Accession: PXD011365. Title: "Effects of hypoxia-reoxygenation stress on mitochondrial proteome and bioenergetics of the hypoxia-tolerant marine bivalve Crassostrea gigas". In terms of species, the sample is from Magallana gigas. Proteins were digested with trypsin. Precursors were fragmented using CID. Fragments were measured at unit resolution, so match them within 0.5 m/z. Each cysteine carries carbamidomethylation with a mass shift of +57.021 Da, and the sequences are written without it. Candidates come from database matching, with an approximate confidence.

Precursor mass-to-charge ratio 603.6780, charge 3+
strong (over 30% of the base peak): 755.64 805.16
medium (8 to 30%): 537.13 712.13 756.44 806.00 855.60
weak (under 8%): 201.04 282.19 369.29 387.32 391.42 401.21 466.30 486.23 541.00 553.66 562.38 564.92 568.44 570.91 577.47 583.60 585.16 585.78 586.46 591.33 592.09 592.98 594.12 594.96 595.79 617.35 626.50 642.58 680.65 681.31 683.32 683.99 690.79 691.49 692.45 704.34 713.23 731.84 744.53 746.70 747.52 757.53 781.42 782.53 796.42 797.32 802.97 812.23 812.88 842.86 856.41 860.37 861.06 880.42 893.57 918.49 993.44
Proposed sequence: VTVSGDGLSLVPVNRPAK (high, 99%)
Molecular formula: C79H137N23O25
Precursor error: -1.9 ppm
Intensity explained: 54%
Bonds covered: 6 of 17
Neutral mass: 1808.012 Da
Order not shown by the fragments: G5-L10, P12-K18
Fragment annotation: y7 (781.42), y7++ (391.42), y8 +V (880.42), y14++ (712.13), y15++ +S (755.64), y16++ +V (805.16), y16+++ (537.13), y17++ +T (855.60), b3-H2O (282.19), y7 iso1 (782.53)